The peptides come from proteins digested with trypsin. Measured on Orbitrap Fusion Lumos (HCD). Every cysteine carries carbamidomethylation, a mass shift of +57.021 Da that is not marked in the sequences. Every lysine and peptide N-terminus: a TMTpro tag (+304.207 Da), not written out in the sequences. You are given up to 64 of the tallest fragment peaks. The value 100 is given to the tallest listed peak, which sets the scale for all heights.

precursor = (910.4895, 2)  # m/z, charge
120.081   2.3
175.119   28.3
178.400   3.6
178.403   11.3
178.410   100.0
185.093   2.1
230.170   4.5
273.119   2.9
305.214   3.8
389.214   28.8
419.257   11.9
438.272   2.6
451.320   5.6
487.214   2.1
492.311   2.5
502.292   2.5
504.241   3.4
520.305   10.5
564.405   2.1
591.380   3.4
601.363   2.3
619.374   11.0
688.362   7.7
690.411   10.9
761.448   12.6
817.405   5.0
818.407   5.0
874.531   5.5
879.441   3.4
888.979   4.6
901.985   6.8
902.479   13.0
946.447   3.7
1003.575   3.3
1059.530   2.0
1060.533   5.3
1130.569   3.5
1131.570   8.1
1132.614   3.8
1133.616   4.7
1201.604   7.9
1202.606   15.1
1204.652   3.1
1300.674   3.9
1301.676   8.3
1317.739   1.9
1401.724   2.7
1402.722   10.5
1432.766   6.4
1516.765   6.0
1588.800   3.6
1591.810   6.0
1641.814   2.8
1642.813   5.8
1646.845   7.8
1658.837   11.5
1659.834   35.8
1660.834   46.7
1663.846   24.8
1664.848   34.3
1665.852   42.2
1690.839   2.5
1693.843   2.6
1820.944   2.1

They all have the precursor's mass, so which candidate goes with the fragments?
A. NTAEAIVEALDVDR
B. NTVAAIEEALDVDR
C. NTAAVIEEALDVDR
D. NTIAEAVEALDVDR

Answer: B
Ion matches (b and y): 11 for A, 19 for B, 15 for C and 11 for D.

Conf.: high
Ions assigned: 175.12 y1; 389.21 y3; 504.24 y4; 688.36 y6; 817.41 y7; 946.45 y8; 1059.53 y9; 1130.57 y10; 1201.60 y11; 1300.67 y12; 1401.72 y13; 419.26 b1; 520.31 b2; 619.37 b3; 690.41 b4; 761.45 b5; 874.53 b6; 1003.58 b7; 1132.61 b8; 273.12 y2-NH3; 487.21 y4-NH3; 502.29 b2-H2O; 601.36 b3-H2O; 492.31 a2; 591.38 a3; 305.21 cleaved tag; 818.41 y7 isotope; 1133.62 b8 isotope